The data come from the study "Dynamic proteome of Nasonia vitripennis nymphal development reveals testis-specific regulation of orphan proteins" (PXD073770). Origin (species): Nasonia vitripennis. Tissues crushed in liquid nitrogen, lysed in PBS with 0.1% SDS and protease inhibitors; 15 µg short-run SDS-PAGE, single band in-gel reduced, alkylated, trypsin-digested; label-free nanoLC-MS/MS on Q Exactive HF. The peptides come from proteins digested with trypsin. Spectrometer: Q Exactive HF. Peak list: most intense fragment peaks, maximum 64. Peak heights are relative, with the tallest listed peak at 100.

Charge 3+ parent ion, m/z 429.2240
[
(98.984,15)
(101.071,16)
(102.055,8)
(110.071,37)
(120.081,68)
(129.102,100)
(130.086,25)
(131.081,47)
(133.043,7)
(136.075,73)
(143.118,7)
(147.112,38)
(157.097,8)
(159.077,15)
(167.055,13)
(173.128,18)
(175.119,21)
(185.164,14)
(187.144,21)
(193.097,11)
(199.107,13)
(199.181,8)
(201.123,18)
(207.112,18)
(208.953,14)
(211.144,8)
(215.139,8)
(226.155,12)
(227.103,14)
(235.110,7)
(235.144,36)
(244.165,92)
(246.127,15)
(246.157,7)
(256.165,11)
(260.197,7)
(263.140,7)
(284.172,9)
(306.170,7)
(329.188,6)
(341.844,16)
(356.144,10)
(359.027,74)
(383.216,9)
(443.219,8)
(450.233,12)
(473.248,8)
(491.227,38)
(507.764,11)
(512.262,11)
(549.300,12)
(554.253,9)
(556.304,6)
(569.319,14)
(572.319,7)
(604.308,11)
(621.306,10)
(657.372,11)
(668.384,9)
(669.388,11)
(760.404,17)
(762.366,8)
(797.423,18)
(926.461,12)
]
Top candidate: YVPEEVSVHAR, probability 99%
Monoisotopic mass: 1284.6463 Da
Share of listed intensity explained: 23%
Backbone bonds with an ion: 8 of 10
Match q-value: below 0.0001
Peak annotations:
136.075 → immonium Y
110.071 → immonium H
235.144 → a2
175.119 → y1
797.423 → y7
341.844 → y9^3
569.319 → y5
926.461 → y8
512.262 → y9^2
356.144 → int. PEE
383.216 → y3
668.384 → y6
102.055 → immonium E
263.140 → b2
246.157 → y2